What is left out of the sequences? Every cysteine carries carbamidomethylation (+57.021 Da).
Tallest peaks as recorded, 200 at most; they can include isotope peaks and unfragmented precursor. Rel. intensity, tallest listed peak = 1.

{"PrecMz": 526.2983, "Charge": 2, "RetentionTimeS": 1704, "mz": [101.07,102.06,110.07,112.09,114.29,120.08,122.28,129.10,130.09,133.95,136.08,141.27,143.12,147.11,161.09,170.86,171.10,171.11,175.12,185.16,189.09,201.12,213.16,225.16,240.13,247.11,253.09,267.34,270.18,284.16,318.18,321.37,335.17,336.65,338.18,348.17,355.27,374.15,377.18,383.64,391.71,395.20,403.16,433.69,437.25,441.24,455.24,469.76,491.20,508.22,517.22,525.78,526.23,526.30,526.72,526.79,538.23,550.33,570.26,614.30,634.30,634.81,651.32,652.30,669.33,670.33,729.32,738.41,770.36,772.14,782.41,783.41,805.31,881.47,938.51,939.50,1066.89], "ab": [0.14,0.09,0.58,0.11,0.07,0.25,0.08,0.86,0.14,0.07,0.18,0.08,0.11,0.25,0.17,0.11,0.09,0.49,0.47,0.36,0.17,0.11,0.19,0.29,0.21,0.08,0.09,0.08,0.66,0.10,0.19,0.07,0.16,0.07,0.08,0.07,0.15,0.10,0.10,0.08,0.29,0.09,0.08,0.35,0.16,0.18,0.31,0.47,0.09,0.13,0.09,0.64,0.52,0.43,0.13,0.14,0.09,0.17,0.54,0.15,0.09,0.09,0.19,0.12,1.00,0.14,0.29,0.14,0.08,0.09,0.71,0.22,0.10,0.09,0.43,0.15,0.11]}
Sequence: IGVIVDHNGK
Chance of being right: 99%
Not ruled out: none close
Formula: C46H78N14O14
Theoretical neutral mass: 1050.5822 Da
Intensity explained: 54%
Bonds covered: 8 of 9
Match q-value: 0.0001
Residues the ladder does not order: N8-G9
Explained peaks: 147.11 [y(1)] | 318.18 [y(3)] | 455.24 [y(4)] | 570.26 [y(5)] | 669.33 [y(6)] | 335.17 [y(6) 2+] | 782.41 [y(7)] | 391.71 [y(7) 2+] | 441.24 [y(8) 2+] | 938.51 [y(9)] | 469.76 [y(9) 2+] | 171.11 [b(2)] | 270.18 [b(3)] | 129.10 [y(1)-H2O] | 130.09 [y(1)-NH3] | 651.32 [y(6)-H2O] | 652.30 [y(6)-NH3] | 143.12 [a(2)] | 526.30 [precursor 2+] | 185.16 [internal VI-CO] | 213.16 [internal VI] | 110.07 [imm. H] | 526.79 [precursor 2+ 13C] | 670.33 [y(6) 13C] | 783.41 [y(7) 13C]

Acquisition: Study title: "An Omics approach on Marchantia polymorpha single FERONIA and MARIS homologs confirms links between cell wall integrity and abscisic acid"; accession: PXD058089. Species of origin: Marchantia polymorpha. Experimental condition: run type: fraction series; material: thallus with rhizoids; pooled conditions: Tak-1, Tak-2, Mpfer-1, Mpmri-1; extract: strong cation exchange fractionation; fraction: SCX fraction 8. enzyme=trypsin. Instrument: Q Exactive Plus (fragmentation by HCD).